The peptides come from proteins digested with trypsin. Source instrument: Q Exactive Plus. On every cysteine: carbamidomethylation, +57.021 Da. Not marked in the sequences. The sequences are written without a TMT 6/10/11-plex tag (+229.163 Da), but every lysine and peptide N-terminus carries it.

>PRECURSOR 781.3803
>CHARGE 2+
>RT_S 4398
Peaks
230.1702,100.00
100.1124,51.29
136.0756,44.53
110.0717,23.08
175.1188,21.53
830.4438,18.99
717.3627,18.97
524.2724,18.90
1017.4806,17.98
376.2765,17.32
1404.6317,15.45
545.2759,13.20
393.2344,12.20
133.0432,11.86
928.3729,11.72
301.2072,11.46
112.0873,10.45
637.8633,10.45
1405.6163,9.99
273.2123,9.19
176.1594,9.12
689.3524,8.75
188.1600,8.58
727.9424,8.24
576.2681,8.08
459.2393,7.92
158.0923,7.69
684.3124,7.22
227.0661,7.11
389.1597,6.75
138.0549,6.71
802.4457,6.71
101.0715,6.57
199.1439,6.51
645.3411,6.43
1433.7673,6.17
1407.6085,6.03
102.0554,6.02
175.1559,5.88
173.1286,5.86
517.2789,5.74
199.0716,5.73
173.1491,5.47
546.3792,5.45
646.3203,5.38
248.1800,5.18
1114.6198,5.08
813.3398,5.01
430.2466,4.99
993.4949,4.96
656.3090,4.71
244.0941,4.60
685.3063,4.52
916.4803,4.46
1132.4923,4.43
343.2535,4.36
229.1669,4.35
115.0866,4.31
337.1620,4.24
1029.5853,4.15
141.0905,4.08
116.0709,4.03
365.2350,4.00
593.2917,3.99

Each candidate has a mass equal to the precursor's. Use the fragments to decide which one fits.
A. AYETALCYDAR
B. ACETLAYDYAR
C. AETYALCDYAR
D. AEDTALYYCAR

Result: D, AEDTALYYCAR. Per candidate, the matched b and y ions number 2 for A, 2 for B, 4 for C and 10 for D.

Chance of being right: 85%
Alternatives: AEDTAIYYCAR, probability 15%
Annotation for the first candidate: 230.1702 = intact tag, 136.0756 = Y immonium, 175.1188 = y1, 830.4438 = b6, 717.3627 = b5, 1017.4806 = y8, 545.2759 = b3, 133.0432 = C(cam) immonium, 301.2072 = b1, 112.0873 = R-NH3 immonium, 273.2123 = a1, 158.0923 = y1-NH3, 389.1597 = y3-NH3, 802.4457 = a6, 102.0554 = E immonium, 517.2789 = a3, 646.3203 = b4, 430.2466 = b2, 993.4949 = b7, 1132.4923 = y9